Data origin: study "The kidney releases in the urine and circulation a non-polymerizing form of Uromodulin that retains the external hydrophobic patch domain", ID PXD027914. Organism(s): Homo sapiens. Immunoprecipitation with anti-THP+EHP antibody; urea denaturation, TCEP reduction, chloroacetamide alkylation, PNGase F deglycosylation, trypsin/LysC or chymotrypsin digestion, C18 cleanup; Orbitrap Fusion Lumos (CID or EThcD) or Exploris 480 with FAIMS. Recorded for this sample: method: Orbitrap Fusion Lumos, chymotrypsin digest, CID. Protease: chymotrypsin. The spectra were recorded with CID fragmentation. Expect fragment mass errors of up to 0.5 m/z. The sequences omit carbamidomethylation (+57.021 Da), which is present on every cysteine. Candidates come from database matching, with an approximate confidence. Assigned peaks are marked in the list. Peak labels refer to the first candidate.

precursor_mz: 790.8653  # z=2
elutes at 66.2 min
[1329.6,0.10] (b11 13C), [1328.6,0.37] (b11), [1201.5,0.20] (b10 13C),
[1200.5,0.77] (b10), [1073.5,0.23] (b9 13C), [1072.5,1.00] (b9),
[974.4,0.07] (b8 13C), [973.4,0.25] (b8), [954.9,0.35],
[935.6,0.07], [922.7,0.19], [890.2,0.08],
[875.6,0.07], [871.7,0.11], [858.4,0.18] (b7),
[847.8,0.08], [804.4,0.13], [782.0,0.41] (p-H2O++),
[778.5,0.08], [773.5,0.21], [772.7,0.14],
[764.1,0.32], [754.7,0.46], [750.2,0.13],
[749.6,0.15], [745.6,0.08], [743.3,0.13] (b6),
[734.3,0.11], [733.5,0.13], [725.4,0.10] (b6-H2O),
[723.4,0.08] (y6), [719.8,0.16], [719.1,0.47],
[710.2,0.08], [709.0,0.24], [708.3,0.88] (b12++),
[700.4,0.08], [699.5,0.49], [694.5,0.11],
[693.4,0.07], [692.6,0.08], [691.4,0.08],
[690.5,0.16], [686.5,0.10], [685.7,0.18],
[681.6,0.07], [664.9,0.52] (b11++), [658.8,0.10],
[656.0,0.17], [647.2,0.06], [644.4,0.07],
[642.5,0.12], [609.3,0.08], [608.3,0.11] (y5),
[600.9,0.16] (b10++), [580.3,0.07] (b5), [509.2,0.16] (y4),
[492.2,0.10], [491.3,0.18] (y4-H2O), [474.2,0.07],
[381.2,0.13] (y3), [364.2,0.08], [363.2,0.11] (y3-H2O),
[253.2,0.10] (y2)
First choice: LLHESYDDVQQSF (prob. 99%)
Modified residues: none
Calculated mass: 1579.7155 Da
Explained intensity: 51%
Backbone bonds with an ion: 8 of 12
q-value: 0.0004
Protein: Mannosyl-oligosaccharide 1,2-alpha-mannosidase IA (MAN1A1, P33908)
Residues: 593-605
Neutral mass: 1579.716 Da
Residues whose order the peaks leave open: L1-S5